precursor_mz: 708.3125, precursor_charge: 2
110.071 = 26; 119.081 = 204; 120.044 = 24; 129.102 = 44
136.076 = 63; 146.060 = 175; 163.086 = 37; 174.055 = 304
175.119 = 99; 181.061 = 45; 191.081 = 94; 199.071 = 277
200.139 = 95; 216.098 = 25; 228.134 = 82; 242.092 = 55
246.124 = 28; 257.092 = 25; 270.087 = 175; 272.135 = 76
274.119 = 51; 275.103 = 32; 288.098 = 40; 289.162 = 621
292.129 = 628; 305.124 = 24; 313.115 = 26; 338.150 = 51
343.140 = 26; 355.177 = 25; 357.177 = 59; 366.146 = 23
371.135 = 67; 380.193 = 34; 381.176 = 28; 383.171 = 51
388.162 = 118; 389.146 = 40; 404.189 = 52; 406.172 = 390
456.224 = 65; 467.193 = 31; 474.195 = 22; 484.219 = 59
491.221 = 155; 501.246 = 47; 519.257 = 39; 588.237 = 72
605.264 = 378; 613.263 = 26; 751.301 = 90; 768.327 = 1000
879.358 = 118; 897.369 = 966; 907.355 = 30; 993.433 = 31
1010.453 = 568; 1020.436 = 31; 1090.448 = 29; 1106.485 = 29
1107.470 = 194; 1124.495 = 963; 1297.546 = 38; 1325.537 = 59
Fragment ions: 175.119 is y1+; 289.162 is y2+; 404.189 is y3+; 491.221 is y4+; 605.264 is y5+; 768.327 is y6+; 897.369 is y7+; 1010.453 is y8+; 1124.495 is y9+; 292.129 is b2+; 406.172 is b3+; 519.257 is b4+; 272.135 is y2-NH3+; 474.195 is y4-NH3+; 588.237 is y5-NH3+; 751.301 is y6-NH3+; 879.358 is y7-H2O+; 993.433 is y8-NH3+; 1106.485 is y9-H2O+; 1107.470 is y9-NH3+; 1297.546 is y10-NH3+; 274.119 is b2-H2O+; 388.162 is b3-H2O+; 389.146 is b3-NH3+; 501.246 is b4-H2O+; 200.139 is internal-NL-CO; 228.134 is internal-NL; 305.124 is internal-W(+3.99)N; 357.177 is internal-NLE; 136.076 is immonium Y
Ranking:
1) TW(+3.99)NLEYNSDNR, good, 90%
PTMs: oxidation to kynurenine on W2; Formula: C59H86N18O23; Monoisotopic mass: 1414.6113 Da; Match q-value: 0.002; Residues whose order the peaks leave open: T1-W2

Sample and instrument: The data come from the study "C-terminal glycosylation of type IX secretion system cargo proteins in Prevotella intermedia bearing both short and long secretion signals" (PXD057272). Sample species: Prevotella intermedia ATCC 25611 = DSM 20706. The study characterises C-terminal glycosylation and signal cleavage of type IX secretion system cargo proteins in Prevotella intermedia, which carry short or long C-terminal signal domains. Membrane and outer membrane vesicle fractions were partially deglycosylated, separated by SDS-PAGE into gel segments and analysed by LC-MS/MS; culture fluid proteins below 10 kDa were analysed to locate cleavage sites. Recorded for this sample: strain: ATCC 25611; medium: brain-heart infusion and tryptic soy broth with hemin, vitamin K and cysteine; time: 24 h growth. The peptides result from digestion with trypsin. The spectra were recorded on Orbitrap Fusion Lumos.